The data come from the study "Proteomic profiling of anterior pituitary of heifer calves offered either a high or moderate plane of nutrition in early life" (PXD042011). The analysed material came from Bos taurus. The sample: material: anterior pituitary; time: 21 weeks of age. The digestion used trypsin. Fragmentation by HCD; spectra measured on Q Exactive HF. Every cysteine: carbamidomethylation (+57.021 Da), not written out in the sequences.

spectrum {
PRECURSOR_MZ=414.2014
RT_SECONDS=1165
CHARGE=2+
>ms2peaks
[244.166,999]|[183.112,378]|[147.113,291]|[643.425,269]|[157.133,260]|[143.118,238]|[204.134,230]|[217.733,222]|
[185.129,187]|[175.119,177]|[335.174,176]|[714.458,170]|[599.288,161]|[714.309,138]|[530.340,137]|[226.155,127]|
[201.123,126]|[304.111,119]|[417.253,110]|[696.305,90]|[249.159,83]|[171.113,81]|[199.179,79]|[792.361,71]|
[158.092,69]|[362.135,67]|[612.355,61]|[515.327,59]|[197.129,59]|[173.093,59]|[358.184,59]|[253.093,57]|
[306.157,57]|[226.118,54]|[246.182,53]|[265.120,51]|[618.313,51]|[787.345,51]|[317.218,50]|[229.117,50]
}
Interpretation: LDTYMGK
Conf.: secure
Other candidates: nothing close
Chemical formula: C36H58N8O12S | Calculated monoisotopic mass: 826.3895 Da | Mass error: -1.5 ppm | Share of listed intensity explained: 22% | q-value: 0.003 | Taxon: Bos taurus | Residues whose order the peaks leave open: T3-Y4
Fragment matches: 147.113 is y1 | 204.134 is y2 | 335.174 is y3 | 599.288 is y5 | 714.309 is y6 | 201.123 is a2 | 696.305 is y6-H2O | 229.117 is b2